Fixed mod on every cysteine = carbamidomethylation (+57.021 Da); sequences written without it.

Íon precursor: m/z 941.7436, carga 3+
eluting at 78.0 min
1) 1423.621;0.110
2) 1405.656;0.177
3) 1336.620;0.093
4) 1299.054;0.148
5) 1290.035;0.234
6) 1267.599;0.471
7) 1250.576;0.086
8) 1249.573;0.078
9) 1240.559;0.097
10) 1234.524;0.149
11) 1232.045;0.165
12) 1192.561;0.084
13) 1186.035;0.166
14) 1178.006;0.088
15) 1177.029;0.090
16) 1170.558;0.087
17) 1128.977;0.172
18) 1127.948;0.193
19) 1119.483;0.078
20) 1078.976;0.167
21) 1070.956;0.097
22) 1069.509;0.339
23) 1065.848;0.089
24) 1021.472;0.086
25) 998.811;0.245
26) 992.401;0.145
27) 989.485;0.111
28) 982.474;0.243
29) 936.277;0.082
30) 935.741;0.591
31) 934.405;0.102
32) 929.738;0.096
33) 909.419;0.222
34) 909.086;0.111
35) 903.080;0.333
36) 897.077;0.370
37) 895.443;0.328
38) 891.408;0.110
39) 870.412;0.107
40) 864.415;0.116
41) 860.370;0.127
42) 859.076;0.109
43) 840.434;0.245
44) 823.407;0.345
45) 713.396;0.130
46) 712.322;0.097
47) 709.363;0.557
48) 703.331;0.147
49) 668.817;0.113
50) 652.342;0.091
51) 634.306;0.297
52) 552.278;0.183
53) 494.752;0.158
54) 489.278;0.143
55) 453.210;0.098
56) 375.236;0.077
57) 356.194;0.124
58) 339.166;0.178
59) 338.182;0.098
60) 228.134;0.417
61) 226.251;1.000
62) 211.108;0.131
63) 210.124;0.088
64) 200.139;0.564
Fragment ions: y3 at 375.24, y4 at 489.28, y5 at 652.34, y6 at 709.36, y7 at 895.44, y8 at 982.47, y9 at 1069.51, y10 at 1170.56, y11 at 1267.60, y11 2+ at 634.31, y15 2+ at 860.37, y17 2+ at 992.40, y21 2+ at 1234.52, b2 at 228.13, b3 at 356.19, b7 at 840.43, y11-NH3 at 1250.58, y12-H3PO4 at 1336.62, y12-H3PO4 2+ at 668.82, y19-H3PO4 2+ at 1078.98, y22-NH3 2+ at 1290.04, b2-H2O at 210.12, b2-NH3 at 211.11, b3-H2O at 338.18, b3-NH3 at 339.17, b4-NH3 at 453.21, b5-NH3 at 552.28, b7-NH3 at 823.41, a2 at 200.14, precursor-H3PO4 3+ at 909.09, precursor-H2O 3+ at 935.74, precursor-H3PO4 3+ iso1 at 909.42
Possible identities:
  QVQNVDRPS[Phospho]PTSS[Phospho]PTSSWGYNSLR (confidence 65%)
  QVQNVDRPSPTS[Phospho]S[Phospho]PTSSWGYNSLR (confidence 15%)
  QVQNVDRPSPT[Phospho]SS[Phospho]PTSSWGYNSLR (confidence 15%)
Positional isomers that this scan does not fully resolve.

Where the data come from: The material is from Arabidopsis thaliana. Sample conditions: strain: Col-0; genotype: wild type; material: root; treatment: abscisic acid (ABA); dose: 50 µM; time: 0 min; extract: phosphopeptide enrichment (HAMMOC). The protein sample was treated with trypsin for digestion. How were the spectra acquired? On Q Exactive, using HCD.